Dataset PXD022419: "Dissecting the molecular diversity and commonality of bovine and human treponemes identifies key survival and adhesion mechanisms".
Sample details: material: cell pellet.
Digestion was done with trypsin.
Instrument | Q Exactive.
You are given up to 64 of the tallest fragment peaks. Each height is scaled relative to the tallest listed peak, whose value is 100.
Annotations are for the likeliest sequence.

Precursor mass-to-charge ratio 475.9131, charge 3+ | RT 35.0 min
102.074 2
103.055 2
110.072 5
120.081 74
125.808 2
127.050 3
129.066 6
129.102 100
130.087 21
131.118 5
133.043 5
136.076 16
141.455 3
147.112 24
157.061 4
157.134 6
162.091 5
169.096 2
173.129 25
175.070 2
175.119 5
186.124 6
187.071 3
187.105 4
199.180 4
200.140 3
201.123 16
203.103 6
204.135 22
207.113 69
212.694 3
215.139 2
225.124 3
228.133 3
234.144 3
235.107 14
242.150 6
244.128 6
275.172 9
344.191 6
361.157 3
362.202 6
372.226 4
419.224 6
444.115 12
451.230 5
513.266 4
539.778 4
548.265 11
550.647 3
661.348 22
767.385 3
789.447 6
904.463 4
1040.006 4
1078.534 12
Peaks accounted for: {"y1-18": 129.102, "immonium F": 120.081, "int SF-28": 207.113, "a2": 173.129, "y1": 147.112, "y2": 204.135, "y7": 661.348, "y1-17": 130.087, "b2": 201.123, "int SF": 235.107, "y11": 1078.534, "y6": 548.265, "y3": 275.172, "y2-18": 186.124, "y5": 419.224, "int AG": 129.066, "y4-18": 344.191, "int DK": 244.128, "y8": 789.447, "y4": 362.202, "y9": 904.463, "int SS-18": 157.061, "y11^2+": 539.778, "y2-17": 187.105, "int EG": 187.071, "int SS": 175.070}
Possible sequences:
#1 ISFSSDKLEGSAGK - 99%
Modified residues: none; Molecular formula: C61H100N16O23; Cleavages seen: 11 of 13; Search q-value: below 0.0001